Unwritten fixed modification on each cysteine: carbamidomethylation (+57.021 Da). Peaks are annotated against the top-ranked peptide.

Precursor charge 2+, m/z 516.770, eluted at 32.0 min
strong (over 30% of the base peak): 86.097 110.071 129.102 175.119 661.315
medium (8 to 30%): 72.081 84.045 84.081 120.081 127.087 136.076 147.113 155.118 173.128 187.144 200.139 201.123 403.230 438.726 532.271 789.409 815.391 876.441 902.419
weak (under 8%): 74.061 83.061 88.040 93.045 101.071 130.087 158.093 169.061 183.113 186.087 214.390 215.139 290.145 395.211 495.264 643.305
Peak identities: no ion series assigned
Likeliest peptide: not identified

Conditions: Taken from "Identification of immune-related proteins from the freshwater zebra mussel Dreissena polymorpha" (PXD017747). The sample material stems from Dreissena polymorpha. enzyme=trypsin. The spectra were recorded on Q Exactive HF.